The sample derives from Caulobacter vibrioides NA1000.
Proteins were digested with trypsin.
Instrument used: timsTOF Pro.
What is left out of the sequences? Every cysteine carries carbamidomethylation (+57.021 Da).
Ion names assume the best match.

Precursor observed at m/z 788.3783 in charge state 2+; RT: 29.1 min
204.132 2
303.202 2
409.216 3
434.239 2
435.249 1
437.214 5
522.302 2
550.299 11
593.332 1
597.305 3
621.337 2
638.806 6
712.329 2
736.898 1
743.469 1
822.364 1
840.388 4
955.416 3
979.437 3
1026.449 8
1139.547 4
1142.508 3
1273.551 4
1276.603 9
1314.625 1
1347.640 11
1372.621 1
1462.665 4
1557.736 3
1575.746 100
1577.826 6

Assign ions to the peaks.
204.13,y(2) +GK
303.20,y(3) +V
434.24,y(4) +M
597.31,y(5) +Y
712.33,y(6) +D
840.39,y(7) +Q
955.42,y(8) +D
1026.45,y(9) +A
1139.55,y(10) +L
1276.60,y(11) +H
638.81,y(11)^2+
1347.64,y(12) +A
1462.67,y(13) +D
437.21,b(4)
550.30,b(5) +L
621.34,b(6) +A
979.44,b(9) +DQD
1142.51,b(10) +Y
1273.55,b(11) +M
1372.62,b(12) +V
409.22,a(4)
522.30,a(5)
1575.75,precursor

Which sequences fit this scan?
1. LDAHLADQDYMVGK [99%]

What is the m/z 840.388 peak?
Peak at m/z 840.388, assigned y(7): the last 7 residues (QDYMVGK), charge 1+.

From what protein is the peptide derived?
Glutathione S-transferase (CCNA_01602, A0A0H3C8D0), residues 142 to 155.